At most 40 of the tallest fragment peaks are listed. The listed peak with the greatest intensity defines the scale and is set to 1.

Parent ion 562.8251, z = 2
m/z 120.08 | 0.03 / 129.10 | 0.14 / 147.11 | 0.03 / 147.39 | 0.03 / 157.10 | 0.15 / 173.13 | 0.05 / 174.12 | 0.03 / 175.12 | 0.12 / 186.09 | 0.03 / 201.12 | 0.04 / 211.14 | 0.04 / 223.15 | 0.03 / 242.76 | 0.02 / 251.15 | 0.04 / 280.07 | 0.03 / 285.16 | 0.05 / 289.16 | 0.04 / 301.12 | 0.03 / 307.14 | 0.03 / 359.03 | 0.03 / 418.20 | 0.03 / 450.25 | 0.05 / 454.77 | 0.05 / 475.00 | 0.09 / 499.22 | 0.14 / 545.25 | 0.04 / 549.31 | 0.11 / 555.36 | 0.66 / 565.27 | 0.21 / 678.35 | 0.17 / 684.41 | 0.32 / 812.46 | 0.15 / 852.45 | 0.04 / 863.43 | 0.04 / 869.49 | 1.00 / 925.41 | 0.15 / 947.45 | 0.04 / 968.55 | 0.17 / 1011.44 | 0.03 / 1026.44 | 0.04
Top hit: GVVGQEPVLAR
Conf.: 0.99
Chemical formula: C49H85N15O15 | Theoretical neutral mass: 1123.6350 Da | Mass error: +0.6 ppm | Share of listed intensity explained: 63% | Cleavages seen: 6 of 10 | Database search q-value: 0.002 | Order not shown by the fragments: G1-V2, P7-A10
Peak identities:
m/z 120.08 | 0.03 <?> / 129.10 | 0.14 <a2> / 147.11 | 0.03 <?> / 147.39 | 0.03 <?> / 157.10 | 0.15 <b2> / 173.13 | 0.05 <?> / 174.12 | 0.03 <?> / 175.12 | 0.12 <y1> / 186.09 | 0.03 <GQ internal> / 201.12 | 0.04 <?> / 211.14 | 0.04 <?> / 223.15 | 0.03 <?> / 242.76 | 0.02 <?> / 251.15 | 0.04 <?> / 280.07 | 0.03 <?> / 285.16 | 0.05 <VGQ internal> / 289.16 | 0.04 <?> / 301.12 | 0.03 <?> / 307.14 | 0.03 <?> / 359.03 | 0.03 <?> / 418.20 | 0.03 <?> / 450.25 | 0.05 <?> / 454.77 | 0.05 <?> / 475.00 | 0.09 <?> / 499.22 | 0.14 <?> / 545.25 | 0.04 <?> / 549.31 | 0.11 <?> / 555.36 | 0.66 <y5> / 565.27 | 0.21 <?> / 678.35 | 0.17 <?> / 684.41 | 0.32 <y6> / 812.46 | 0.15 <y7> / 852.45 | 0.04 <y8-NH3> / 863.43 | 0.04 <?> / 869.49 | 1.00 <y8> / 925.41 | 0.15 <?> / 947.45 | 0.04 <?> / 968.55 | 0.17 <y9> / 1011.44 | 0.03 <?> / 1026.44 | 0.04 <?>

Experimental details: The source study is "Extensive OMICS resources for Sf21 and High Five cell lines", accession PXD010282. Organisms in this study: Spodoptera frugiperda and Trichoplusia ni. Sample conditions: strain: High Five; material: cells; extract: tryptic peptides, high pH reversed-phase prefractionated; method: MaxQuant Andromeda peak list, HCD FTMS. Digestion protease: trypsin. Where isotope peaks gave a fragment's charge, it was converted to its singly charged m/z.